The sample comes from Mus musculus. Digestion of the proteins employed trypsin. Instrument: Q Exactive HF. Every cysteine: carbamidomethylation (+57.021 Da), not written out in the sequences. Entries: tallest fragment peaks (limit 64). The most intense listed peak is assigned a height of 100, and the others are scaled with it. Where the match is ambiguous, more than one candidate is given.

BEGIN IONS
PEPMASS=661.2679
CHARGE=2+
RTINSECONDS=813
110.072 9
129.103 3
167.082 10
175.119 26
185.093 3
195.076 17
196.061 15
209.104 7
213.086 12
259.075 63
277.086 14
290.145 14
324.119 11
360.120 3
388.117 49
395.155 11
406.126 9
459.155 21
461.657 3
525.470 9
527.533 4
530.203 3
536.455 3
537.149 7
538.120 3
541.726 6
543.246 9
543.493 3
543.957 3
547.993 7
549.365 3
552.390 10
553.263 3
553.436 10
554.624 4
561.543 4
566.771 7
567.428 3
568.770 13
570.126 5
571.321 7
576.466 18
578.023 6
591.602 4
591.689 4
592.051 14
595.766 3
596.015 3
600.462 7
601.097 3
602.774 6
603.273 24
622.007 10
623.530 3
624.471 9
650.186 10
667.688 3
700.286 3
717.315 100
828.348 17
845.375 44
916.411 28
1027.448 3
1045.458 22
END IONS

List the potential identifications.
EM[+15.9949]EAQGGPSEDR, 99%

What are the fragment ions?
175.119 = y1 | 290.145 = y2 | 603.273 = y5 | 717.315 = y7 | 845.375 = y8 | 916.411 = y9 | 1045.458 = y10 | 277.086 = b2 | 406.126 = b3 | 700.286 = y7-17 | 828.348 = y8-17 | 1027.448 = y10-18 | 213.086 = b2-64 | 259.075 = b2-18 | 388.117 = b3-18 | 459.155 = b4-18 | 167.082 = int(PS-18) | 185.093 = int(PS)

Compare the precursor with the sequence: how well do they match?
A theoretical m/z of 661.2699 puts the error at -3.0 ppm.